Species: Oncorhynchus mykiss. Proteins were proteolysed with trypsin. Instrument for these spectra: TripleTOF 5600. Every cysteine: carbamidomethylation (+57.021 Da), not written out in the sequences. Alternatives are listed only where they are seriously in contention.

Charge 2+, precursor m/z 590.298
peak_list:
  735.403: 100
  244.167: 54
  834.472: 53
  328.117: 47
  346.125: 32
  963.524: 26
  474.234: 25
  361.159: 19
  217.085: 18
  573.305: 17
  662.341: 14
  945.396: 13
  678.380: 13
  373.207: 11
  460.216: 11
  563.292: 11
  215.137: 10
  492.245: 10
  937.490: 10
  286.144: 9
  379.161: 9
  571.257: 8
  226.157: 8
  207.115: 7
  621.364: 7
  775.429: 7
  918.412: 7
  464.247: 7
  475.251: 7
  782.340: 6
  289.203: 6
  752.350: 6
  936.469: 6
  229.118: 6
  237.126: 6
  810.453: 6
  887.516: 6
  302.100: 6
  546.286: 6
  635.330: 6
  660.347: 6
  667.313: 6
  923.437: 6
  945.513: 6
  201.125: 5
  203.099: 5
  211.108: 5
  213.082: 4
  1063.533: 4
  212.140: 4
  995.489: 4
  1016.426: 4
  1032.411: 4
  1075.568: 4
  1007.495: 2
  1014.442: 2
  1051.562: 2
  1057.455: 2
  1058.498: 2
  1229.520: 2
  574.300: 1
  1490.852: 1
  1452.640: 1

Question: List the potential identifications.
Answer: {"DTEVGGYTIPK": 0.99}

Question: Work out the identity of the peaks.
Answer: EV-CO internal = 201.13 | EV-H2O internal = 211.11 | b2 = 217.09 | y2-H2O = 226.16 | EV internal = 229.12 | y2 = 244.17 | b3-H2O = 328.12 | b3 = 346.13 | GGYT internal = 379.16 | y5 = 621.36 | y6 = 678.38 | y7 = 735.40 | y8 = 834.47 | b9-H2O = 918.41 | y9-H2O = 945.51 | y9 = 963.52

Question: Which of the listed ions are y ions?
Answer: y2, y5, y6, y7, y8 and y9.

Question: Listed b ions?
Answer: b2 and b3.